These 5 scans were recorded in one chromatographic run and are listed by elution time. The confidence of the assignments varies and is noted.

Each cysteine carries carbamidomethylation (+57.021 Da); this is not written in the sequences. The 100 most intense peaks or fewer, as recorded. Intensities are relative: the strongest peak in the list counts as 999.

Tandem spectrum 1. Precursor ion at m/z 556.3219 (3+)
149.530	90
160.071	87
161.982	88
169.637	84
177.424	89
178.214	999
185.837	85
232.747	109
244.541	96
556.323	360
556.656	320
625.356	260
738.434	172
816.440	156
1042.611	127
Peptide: LSRPFQSIIHAK[+114.0429]R (prob. 90%)
Peak assignments: p 3+ at 556.32; p 3+ 13C at 556.66; y4 at 625.36; y5 at 738.43; b7 at 816.44; b9 at 1042.61

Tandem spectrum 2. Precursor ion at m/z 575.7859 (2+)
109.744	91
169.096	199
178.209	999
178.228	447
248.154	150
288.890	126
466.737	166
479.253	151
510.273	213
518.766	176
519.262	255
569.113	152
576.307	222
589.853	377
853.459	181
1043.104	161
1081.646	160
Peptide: [-17.0265]-QWTK[+114.0429]RYAT (prob. 90%)
Peak assignments: y4 at 510.27; y6 at 853.46

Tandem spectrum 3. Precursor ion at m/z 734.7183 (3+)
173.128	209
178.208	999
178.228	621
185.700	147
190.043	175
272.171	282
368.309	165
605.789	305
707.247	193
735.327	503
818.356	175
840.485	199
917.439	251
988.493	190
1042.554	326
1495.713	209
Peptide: AAQK[+114.0429]TLLVSTSAVDNNEAQK (prob. 60%)
Peak assignments: y7 at 818.36; b7 at 840.49; y8 at 917.44

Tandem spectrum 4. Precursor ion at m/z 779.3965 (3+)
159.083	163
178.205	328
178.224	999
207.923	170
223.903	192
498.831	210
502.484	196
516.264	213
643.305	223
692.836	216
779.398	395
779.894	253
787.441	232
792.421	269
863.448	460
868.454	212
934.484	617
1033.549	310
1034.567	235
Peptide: QKDTEPTNFK[+114.0429]VAAGTLDASTK (prob. 45%); or QK[+114.0429]DTEPTNFKVAAGTLDASTK (prob. 15%)
Too few site-determining ions to place the modification firmly.
Peak assignments (top candidate): b10-H2O 2+ at 643.31; b11-H2O 2+ at 692.84; p 3+ at 779.40; y8 at 792.42; y9 at 863.45; y10 at 934.48; y11 at 1033.55

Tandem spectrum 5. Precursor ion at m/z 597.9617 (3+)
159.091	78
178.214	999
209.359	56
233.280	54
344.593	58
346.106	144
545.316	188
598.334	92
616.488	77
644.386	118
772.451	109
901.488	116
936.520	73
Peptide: ESM[+15.9949]LVEWEQVK[+114.0429]QR (prob. 90%)
Peak assignments: W immonium at 159.09; b3-H2O at 346.11; y3 at 545.32; internal-QVK[+114.0429]Q at 598.33; y4 at 644.39; y5 at 772.45; y6 at 901.49

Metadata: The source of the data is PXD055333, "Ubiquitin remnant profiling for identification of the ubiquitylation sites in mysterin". The sample is from Homo sapiens. Recorded for this sample: strain: HEK293T; material: cells; genotype: mysterin RING finger and ATPase mutant (H4014N/K2426A/K2775A) overexpression; extract: K-ε-GG ubiquitin remnant peptide enrichment. Digestion protease: trypsin. Acquired on Orbitrap Fusion Lumos with HCD.